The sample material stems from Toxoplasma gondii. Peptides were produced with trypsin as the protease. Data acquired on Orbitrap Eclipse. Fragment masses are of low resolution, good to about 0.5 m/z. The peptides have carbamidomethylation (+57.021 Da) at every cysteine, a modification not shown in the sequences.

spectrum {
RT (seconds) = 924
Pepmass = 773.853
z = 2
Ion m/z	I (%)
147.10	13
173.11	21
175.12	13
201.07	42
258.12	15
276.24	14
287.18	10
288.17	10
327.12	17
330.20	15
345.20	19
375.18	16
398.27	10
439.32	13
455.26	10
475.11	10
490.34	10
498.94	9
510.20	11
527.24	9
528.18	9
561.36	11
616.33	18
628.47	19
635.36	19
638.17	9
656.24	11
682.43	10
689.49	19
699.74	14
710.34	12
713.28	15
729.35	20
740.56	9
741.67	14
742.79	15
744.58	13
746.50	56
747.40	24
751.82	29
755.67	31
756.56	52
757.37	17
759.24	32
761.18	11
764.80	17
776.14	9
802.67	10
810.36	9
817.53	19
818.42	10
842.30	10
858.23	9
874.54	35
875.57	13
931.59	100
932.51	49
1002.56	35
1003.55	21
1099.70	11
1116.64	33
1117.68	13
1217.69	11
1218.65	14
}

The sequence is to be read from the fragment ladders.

A precursor at m/z 773.853 with charge 2+ means a neutral mass of 1545.691 Da.

In the y series, reading runs from the C-terminus and begins at water plus a proton (19.018):
y1 147.10: +128.08 = K/Q
y2 276.24: +129.14 = E
y3 375.18: +98.94 = V
y4 490.34: +115.16 = D
y5 561.36: +71.02 = A
y 689.49: +128.13 = possibly K/Q, or A + G
y 746.50: +57.01 = G
y 817.53: +71.03 = A
y 874.54: +57.01 = G
y 931.59: +57.05 = G
y 1002.56: +70.97 = A
y 1116.64: +114.08 = N
y 1217.69: +101.05 = T
MH+ - last y ion: 329.01 = a gap, left open

b ions, from the N-terminus, starting at a proton (1.007):
b2 201.07: +200.06 = possibly A + E, or L/I + S, or T + V
b3 330.20: +129.13 = E
b 616.33: +286.13 = a gap, left open

Together the steps give <200.06>ETNAGGAG<128.13>ADVE(K/Q), with each open stretch written as its mass.

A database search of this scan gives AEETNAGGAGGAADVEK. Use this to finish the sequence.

- AE: calculated 200.080, observed 200.06
- GA: calculated 128.059, observed 128.13
Calculated mass 1545.691 Da; observed 1545.691 Da.

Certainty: 99%
Interpreted peaks: {"931.59": "y11", "746.50": "y8", "932.51": "y11 isotope", "201.07": "b2", "1002.56": "y12", "874.54": "y10", "1116.64": "y13", "747.40": "y8 isotope", "1003.55": "y12 isotope", "173.11": "a2", "689.49": "y7", "817.53": "y9", "616.33": "b6", "764.80": "precursor-H2O²⁺", "375.18": "y3", "330.20": "b3", "713.28": "b8-NH3", "276.24": "y2", "147.10": "y1", "875.57": "y10 isotope", "1117.68": "y13 isotope", "561.36": "y5", "1217.69": "y14", "490.34": "y4", "818.42": "y9 isotope", "527.24": "b5-H2O"}